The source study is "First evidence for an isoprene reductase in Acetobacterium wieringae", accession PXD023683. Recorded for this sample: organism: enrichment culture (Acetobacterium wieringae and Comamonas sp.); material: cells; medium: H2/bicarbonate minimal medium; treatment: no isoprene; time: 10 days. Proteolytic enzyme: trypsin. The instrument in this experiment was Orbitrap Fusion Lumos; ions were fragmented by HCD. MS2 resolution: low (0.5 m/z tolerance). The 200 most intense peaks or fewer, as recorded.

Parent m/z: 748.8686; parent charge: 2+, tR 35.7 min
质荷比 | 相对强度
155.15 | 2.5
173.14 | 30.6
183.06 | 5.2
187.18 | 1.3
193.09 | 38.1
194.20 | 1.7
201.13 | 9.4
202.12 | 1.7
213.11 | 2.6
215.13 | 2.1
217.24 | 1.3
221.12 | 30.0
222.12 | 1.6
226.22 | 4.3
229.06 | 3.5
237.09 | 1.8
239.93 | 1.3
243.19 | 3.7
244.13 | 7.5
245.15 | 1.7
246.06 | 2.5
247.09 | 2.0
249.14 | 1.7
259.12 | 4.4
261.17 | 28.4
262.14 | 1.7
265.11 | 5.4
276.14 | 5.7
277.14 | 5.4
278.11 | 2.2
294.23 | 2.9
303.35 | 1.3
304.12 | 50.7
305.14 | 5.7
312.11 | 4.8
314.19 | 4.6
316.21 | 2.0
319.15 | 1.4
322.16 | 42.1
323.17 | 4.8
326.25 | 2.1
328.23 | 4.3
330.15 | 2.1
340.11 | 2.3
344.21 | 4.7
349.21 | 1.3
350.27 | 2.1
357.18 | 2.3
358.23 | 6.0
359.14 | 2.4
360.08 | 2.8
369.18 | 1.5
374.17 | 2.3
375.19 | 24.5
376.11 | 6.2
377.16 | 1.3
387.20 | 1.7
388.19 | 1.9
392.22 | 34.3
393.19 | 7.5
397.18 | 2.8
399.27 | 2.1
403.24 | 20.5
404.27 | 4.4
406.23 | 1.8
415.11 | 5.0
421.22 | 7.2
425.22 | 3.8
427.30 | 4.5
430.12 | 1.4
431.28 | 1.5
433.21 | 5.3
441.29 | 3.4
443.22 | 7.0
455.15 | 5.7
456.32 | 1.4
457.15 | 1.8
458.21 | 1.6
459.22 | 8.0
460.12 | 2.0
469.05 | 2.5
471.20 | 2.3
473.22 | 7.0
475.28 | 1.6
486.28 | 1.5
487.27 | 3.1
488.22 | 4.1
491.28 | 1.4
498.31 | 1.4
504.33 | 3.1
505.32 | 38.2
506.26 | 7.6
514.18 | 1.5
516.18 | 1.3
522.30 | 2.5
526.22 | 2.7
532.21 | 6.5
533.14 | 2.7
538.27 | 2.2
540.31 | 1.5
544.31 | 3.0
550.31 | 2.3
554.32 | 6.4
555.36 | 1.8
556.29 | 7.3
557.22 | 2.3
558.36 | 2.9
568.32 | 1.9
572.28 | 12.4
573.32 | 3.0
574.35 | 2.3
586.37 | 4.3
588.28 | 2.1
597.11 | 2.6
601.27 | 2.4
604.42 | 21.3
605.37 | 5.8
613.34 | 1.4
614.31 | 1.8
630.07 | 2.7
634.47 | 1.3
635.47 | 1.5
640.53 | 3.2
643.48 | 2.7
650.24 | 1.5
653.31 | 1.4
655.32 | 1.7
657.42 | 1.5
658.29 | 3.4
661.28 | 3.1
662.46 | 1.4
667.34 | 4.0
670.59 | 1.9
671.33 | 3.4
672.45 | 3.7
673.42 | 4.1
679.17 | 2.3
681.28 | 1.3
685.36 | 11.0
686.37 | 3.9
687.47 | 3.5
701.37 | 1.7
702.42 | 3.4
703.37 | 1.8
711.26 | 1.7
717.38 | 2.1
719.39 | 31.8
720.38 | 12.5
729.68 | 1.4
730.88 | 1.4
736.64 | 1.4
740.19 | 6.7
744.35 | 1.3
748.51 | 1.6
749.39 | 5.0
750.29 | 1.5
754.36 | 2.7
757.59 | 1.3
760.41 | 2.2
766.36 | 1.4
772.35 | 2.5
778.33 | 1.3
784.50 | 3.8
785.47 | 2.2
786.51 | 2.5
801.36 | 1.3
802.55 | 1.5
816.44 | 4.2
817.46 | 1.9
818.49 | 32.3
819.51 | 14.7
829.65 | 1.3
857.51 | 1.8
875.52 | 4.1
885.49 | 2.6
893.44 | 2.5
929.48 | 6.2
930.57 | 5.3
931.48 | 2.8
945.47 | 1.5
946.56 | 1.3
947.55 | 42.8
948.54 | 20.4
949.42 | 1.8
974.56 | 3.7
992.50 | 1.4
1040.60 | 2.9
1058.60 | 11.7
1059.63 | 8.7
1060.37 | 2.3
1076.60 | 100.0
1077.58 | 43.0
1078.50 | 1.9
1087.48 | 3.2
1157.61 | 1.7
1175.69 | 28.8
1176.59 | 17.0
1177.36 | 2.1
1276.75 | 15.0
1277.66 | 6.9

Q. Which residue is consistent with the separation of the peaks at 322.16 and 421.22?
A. Here the gap is 99.06, a match for valine (V) with its residue mass of 99.07.

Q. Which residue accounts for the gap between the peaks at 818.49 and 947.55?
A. Here the gap is 129.06, a match for glutamate (E) with its residue mass of 129.04.

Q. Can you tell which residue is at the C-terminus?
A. Lysine, symbol K.

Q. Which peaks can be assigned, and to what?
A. y9 = 1076.60, b3-H2O = 304.12, y9 13C = 1077.58, y8 = 947.55, b3 = 322.16, y4 = 505.32, a2 = 193.09, y3 = 392.22, y7 = 818.49, y6 = 719.39, b2 = 221.12, y10 = 1175.69, y2 = 261.17, y3-NH3 = 375.19, y5 = 604.42, b4-H2O = 403.24, y8 13C = 948.54, y10 13C = 1176.59, y11 = 1276.75, y7 13C = 819.51, y6 13C = 720.38, y9-H2O = 1058.60, y9-H2O 13C = 1059.63, y4 13C = 506.26, y2-NH3 = 244.13, b4 = 421.22, y11 13C = 1277.66, b5-H2O = 532.21, y3-NH3 13C = 376.11, y8-H2O = 929.48, y5 13C = 605.37, b4-H2O 13C = 404.27, y5-H2O = 586.37, y2-H2O = 243.19, b9-H2O = 974.56, y6-NH3 = 702.42, b6-H2O = 661.28, y4-H2O = 487.27, a3 = 294.23, b5-H2O 13C = 533.14, a5 = 522.30, b8 = 893.44, b5 = 550.31, b7-H2O = 760.41, y6-NH3 13C = 703.37, b6-H2O 13C = 662.46

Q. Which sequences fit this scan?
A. GYTVEEVDVLMNK
Probability correct: 0.99
Next best: none in contention

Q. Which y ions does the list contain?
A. y2, y3, y4, y5, y6, y7, y8, y9, y10 and y11.